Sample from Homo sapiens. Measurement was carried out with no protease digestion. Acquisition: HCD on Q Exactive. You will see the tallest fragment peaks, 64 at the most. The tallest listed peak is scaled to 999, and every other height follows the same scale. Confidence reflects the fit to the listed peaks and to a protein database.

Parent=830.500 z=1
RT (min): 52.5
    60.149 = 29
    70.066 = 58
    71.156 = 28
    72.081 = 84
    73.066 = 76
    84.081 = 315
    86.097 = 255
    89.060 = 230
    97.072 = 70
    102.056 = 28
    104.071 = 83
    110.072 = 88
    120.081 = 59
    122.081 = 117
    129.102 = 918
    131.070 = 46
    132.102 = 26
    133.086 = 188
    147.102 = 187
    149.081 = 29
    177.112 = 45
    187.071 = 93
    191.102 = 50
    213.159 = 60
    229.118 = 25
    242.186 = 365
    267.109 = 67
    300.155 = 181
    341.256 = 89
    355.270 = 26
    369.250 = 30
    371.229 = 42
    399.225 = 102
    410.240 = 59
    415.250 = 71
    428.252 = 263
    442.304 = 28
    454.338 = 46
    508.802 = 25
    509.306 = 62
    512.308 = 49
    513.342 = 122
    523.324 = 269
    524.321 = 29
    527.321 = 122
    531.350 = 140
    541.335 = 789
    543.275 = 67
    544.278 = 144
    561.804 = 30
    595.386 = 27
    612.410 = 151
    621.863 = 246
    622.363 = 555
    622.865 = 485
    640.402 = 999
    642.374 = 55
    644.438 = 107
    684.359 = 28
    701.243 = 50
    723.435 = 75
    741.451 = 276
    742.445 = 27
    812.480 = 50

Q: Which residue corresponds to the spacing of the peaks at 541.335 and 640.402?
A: A difference of 99.067 is observed; it matches valine (V), residue mass 99.068.

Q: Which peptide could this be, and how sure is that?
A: GELKLVTA
Posterior probability: 0.99
Competing matches: none found

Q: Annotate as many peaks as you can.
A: Imm-V = 72.081 | Imm-K-NH3 = 84.081 | Imm-L/I = 86.097 | Imm-E = 102.056 | b2 = 187.071 | y2 = 191.102 | b3 = 300.155 | internal KLV = 341.256 | internal LKL = 355.270 | internal ELK = 371.229 | b4-H2O = 410.240 | b4 = 428.252 | internal KLVT = 442.304 | internal LKLV = 454.338 | y5-H2O = 513.342 | b5-H2O = 523.324 | y5 = 531.350 | b5 = 541.335 | a6 = 612.410 | b6 = 640.402 | y6 = 644.438 | b7-H2O = 723.435 | b7 = 741.451

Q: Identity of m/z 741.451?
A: m/z 741.451 is assigned as b7, that is, the first 7 residues (GELKLVT), charge 1+.

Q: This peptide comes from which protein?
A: Denticleless protein homolog (DTL, Q9NZJ0), residues 109 to 116.

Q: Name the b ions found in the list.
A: b2, b3, b4, b5, b6 and b7.